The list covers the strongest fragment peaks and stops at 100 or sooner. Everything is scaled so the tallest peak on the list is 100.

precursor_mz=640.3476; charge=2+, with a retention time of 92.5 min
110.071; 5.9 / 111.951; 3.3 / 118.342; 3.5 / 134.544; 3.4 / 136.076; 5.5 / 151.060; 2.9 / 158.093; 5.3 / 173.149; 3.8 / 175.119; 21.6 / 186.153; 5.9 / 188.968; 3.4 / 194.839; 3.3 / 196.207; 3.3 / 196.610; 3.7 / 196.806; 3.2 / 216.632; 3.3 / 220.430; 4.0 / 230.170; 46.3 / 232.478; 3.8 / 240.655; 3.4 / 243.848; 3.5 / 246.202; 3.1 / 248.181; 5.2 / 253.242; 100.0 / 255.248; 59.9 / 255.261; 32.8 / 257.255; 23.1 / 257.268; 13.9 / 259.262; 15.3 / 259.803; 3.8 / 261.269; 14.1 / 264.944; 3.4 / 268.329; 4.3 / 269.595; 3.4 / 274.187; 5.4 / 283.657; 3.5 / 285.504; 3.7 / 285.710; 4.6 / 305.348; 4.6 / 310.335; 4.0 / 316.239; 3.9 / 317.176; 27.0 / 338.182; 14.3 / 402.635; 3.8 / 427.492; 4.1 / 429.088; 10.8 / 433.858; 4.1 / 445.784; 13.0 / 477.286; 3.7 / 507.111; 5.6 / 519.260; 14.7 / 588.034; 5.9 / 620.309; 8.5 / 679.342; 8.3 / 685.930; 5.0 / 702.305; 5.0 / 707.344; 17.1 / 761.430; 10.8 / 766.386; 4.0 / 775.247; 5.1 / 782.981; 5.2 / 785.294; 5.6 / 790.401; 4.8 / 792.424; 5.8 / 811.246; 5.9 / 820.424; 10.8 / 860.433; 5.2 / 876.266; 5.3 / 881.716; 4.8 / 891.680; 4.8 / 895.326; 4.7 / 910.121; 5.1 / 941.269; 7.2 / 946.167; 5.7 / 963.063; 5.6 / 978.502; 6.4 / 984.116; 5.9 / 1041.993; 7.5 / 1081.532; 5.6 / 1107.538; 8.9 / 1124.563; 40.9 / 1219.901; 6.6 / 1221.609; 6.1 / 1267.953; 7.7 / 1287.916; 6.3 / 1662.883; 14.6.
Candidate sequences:
1. [+229.1629]-SSDTSLWVR, probability 0.90
Elemental formula: C53[13C]4H91N14[15N]O18
Precursor error: +2.8 ppm
Cleavages seen: 6 of 8
Protein: Solute carrier family 35 member A1 (A0A3Q2DNV4)
Position in protein: 200-208
Taxon: Cyprinodon variegatus
Stretches of unproven order: S1-D3
Explained peaks: {"158.093": "y1-NH3", "175.119": "y1", "230.170": "cleaved tag", "274.187": "y2", "519.260": "b3", "620.309": "b4", "679.342": "a5", "707.344": "b5", "761.430": "y6", "792.424": "a6", "820.424": "b6"}

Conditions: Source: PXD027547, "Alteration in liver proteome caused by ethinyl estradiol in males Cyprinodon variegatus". Sample species: Cyprinodon variegatus. Protein digestion was performed with trypsin. Instrument used: LTQ Orbitrap Elite.